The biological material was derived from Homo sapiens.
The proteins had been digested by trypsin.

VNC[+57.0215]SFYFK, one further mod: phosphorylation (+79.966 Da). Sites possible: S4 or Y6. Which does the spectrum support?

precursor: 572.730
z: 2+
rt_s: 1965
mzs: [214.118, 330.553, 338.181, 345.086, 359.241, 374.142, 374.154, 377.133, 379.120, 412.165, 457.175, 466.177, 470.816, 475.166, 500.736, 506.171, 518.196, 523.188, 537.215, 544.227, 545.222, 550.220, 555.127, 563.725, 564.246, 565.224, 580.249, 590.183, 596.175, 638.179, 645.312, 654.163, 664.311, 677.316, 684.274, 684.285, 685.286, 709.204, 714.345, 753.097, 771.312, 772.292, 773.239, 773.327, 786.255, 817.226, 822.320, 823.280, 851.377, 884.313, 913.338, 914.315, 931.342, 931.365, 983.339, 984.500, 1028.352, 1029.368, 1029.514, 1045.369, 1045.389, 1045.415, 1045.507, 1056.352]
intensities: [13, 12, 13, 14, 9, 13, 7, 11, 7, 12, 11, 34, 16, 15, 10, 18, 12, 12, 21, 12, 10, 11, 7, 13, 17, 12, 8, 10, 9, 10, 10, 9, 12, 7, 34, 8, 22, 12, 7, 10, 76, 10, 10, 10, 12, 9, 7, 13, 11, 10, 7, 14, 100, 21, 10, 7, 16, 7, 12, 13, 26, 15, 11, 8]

The peptide is VNC[+57.0215]SFY[+79.9663]FK, with the modification on Y6. Fits Y6, not S4: y_3 at 537.215 and y_4 at 684.285.

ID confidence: confident
Assignments: b_2 = 214.12, b_3 = 374.15, y_6-18^2 = 457.18, y_6^2 = 466.18, y_7^2 = 523.19, y_3 = 537.22, p-18^2 = 563.73, y_4 = 684.29, y_5 = 771.31, y_6-18 = 913.34, y_6-17 = 914.32, y_6 = 931.34, y_7-17 = 1028.35, y_7 = 1045.39